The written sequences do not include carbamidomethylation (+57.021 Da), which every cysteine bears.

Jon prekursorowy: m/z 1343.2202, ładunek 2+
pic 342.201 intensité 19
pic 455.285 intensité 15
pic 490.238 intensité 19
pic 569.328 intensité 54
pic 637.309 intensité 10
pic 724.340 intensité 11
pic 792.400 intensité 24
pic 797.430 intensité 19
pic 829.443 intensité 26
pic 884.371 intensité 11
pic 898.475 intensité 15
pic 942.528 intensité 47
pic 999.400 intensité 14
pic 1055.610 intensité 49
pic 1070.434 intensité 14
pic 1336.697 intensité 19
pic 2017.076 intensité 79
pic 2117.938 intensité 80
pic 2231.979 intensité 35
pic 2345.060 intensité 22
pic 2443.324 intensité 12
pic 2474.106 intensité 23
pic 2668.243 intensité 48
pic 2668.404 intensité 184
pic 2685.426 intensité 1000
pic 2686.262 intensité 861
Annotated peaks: b7 792.40, y7 797.43, b17-17^2 829.44, y8 898.48, b13 1336.70, y24 2443.32, parent 2685.43
Peptide: QNHVVDVSVAVSTPAGLITPIVFNAH (0.60)

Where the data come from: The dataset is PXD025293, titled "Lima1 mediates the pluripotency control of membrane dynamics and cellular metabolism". Taxon: Mus musculus. Recorded for this sample: treatment: proximity-dependent biotinylation of Lima1 interactors; extract: anti-biotin antibody enrichment of biotinylated peptides. Proteins were subjected to digestion with trypsin. The experiment used timsTOF Pro as its mass spectrometer. Processing: isotope clusters collapsed and converted to charge 1; other peaks left as measured.